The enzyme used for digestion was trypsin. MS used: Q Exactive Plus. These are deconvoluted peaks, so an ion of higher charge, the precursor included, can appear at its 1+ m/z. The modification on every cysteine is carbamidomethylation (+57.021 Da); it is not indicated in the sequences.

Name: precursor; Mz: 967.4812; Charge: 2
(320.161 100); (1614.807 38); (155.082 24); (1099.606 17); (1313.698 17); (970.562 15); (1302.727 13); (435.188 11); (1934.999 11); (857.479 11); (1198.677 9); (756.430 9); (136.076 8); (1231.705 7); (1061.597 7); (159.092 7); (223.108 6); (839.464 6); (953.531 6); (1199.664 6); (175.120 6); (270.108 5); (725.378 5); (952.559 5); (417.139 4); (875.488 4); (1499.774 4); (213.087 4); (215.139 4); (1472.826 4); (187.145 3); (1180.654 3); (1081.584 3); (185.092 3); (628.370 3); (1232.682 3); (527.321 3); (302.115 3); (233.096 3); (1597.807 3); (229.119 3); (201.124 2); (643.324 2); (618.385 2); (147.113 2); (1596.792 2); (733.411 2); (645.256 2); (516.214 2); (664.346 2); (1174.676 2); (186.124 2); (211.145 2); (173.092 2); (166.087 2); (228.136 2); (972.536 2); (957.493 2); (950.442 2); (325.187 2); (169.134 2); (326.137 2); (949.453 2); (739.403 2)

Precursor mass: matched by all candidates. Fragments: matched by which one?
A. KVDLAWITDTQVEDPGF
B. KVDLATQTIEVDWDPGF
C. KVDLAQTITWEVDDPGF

It is B, KVDLATQTIEVDWDPGF.

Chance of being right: 0.99
Assigned peaks:
320.161 → y(3)
1614.807 → b(14)
155.082 → int. PG
1099.606 → b(10)
1313.698 → b(12)
970.562 → b(9)
435.188 → y(4)
857.479 → b(8)
1198.677 → b(11)
756.430 → b(7)
159.092 → immonium W
223.108 → y(2)
839.464 → b(8)-H2O
953.531 → b(9)-NH3
1199.664 → b(11) isotope
270.108 → int. DPG
952.559 → b(9)-H2O
417.139 → int. DWD
1499.774 → b(13)
213.087 → int. DP
215.139 → int. TI
187.145 → int. TI-CO
1180.654 → b(11)-H2O
1081.584 → b(10)-H2O
185.092 → int. DP-CO
628.370 → b(6)
527.321 → b(5)
302.115 → int. DW
1597.807 → b(14)-H2O isotope
229.119 → int. DL
201.124 → int. DL-CO
1596.792 → b(14)-H2O
516.214 → int. VDWD
211.145 → b(2)-NH3
173.092 → int. AT
166.087 → y(1)
325.187 → b(3)-H2O
739.403 → b(7)-NH3